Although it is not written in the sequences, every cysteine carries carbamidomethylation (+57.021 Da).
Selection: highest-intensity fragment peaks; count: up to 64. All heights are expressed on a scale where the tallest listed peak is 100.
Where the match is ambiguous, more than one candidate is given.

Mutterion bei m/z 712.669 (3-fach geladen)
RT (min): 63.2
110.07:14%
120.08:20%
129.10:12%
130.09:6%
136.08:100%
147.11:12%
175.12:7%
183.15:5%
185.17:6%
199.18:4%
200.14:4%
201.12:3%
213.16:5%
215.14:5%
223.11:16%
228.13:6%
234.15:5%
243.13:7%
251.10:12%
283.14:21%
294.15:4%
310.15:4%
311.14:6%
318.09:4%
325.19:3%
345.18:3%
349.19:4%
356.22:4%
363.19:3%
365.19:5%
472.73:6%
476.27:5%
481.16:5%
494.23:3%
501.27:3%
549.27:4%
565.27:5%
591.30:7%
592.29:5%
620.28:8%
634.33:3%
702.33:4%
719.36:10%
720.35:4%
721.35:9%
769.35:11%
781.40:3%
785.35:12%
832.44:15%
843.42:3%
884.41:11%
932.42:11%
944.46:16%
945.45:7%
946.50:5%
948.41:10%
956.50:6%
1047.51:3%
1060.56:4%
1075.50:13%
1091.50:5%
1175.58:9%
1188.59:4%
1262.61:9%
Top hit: YFATHPINMIYGYAEAM[Oxidation]K
Conf.: 99%
Modifications: oxidation on M17 | Calculated monoisotopic mass: 2134.9856 Da | Share of listed intensity explained: 59% | Source protein: Aminotransferase class V-fold PLP-dependent enzyme (GQ588_14475, A0A857DK66) | Protein positions: 243-260 | Residues the ladder does not order: Y1-F2, A3-H5, P6-N8, G12-Y13
Peak assignments: [(110.07, "immonium H"), (120.08, "immonium F"), (129.10, "y1-H2O"), (130.09, "y1-NH3"), (136.08, "immonium Y"), (147.11, "y1"), (200.14, "internal IN-CO"), (228.13, "internal IN"), (283.14, "a2"), (294.15, "y2"), (310.15, "internal ATH"), (311.14, "b2"), (325.19, "internal PIN"), (365.19, "y3"), (472.73, "b8^2"), (494.23, "y4"), (501.27, "y5-CH4SO"), (565.27, "y5"), (592.29, "a5"), (620.28, "b5"), (721.35, "y7-CH4SO"), (785.35, "y7"), (884.41, "y8-CH4SO"), (944.46, "b8"), (948.41, "y8"), (1047.51, "a9"), (1075.50, "b9"), (1188.59, "b10")]
Likely also present: YSDDLLQDIESK/2 at m/z 713.34, with y2 234.15, b2 251.10, y3 363.19, y4 476.27, b4 481.16, y5 591.30, y6 719.36, y7 832.44, y9 1060.56, y10 1175.58, y11 1262.61

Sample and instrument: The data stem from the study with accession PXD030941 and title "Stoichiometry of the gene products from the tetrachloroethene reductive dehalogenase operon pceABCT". This sample is of Dehalobacter restrictus origin. Digestion protease: trypsin. MS instrument: Orbitrap Exploris 480 | fragmentation: HCD.